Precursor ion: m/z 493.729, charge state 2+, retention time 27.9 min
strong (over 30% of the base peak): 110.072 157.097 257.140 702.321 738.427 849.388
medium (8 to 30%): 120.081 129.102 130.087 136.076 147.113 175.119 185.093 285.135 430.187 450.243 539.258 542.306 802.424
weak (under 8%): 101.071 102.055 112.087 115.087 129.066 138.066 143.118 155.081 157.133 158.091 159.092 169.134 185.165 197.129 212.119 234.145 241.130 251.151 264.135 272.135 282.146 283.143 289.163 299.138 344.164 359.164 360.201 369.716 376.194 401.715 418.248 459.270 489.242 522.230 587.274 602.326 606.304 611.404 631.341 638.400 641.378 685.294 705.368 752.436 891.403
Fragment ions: 175.119 y1 +R, 289.163 y2 +N, 376.194 y3 +S, 539.258 y4 +Y, 702.321 y5 +Y, 849.388 y6 +F, 285.135 b2 +HF, 158.091 y1-NH3, 272.135 y2-NH3, 359.164 y3-NH3, 522.230 y4-NH3, 685.294 y5-NH3, 430.187 b3-H2O, 257.140 a2, 110.072 Imm-H, 112.087 Imm-R-NH3, 120.081 Imm-F, 136.076 Imm-Y
Proposed peptide: HFYYSNR - 99%
Chemical formula: C46H59N13O12 | Theoretical neutral mass: 985.4406 Da | Explained intensity: 50% | Backbone bonds with an ion: 6 of 6 | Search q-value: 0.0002 | Taxon: Homo sapiens
Likely interfering peptide: SPPVM[+15.9949]VAGGR [z=2] - 185.093 b2, 282.146 b3, 360.201 y4, 459.270 y5, 606.304 y6, 705.368 y7, 802.424 y8

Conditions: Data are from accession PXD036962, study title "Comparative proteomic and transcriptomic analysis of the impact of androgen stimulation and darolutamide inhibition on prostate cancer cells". Taxonomy: Homo sapiens. Sample details: strain: VCaP; material: prostate cancer cell line. Digestion: trypsin. Instrument = Q Exactive Plus; fragmentation = HCD.